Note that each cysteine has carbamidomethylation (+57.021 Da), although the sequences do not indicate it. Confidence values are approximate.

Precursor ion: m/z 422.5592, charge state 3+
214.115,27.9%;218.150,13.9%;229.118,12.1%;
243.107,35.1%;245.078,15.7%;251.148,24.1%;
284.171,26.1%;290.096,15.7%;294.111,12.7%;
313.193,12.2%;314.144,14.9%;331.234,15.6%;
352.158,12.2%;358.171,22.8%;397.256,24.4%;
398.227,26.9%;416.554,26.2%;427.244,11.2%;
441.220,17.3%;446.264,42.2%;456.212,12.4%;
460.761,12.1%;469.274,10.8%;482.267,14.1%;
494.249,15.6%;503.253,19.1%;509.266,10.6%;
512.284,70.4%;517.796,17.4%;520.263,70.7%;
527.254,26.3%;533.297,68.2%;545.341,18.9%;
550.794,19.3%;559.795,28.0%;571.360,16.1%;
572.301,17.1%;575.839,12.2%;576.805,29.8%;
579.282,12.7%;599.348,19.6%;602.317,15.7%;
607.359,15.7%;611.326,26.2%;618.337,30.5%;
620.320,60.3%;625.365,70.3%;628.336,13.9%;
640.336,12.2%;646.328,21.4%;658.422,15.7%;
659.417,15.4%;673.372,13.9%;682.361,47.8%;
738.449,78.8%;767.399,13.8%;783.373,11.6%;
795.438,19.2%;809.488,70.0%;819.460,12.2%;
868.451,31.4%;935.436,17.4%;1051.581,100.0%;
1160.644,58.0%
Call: FLHTFSSDLAK
How sure: 90%
Lower-ranked matches: nothing close
Share of listed intensity explained: 28%
Measured neutral mass: 1264.656 Da
Residues whose order the peaks leave open: A10-K11
Ions assigned:
m/z 218.150: y2
m/z 290.096: int(SSD)
m/z 331.234: y3
m/z 416.554: prec-H2O+++
m/z 446.264: y4
m/z 494.249: y9-H2O++
m/z 503.253: y9++
m/z 533.297: y5
m/z 550.794: y10-H2O++
m/z 559.795: y10++
m/z 602.317: y6-H2O
m/z 618.337: a5
m/z 620.320: y6
m/z 628.336: b5-H2O
m/z 646.328: b5
m/z 767.399: y7
m/z 868.451: y8
m/z 935.436: b8

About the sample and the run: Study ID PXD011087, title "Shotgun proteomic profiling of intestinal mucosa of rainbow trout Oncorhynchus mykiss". In terms of species, the sample is from Oncorhynchus mykiss. Conditions of this sample: material: posterior intestinal mucosa; treatment: Yersinia ruckeri biotype 2 (A7959-11) bath exposure; time: 3 days post exposure; extract: FASP tryptic digest. The digesting enzyme was trypsin. Data acquired on TripleTOF 5600.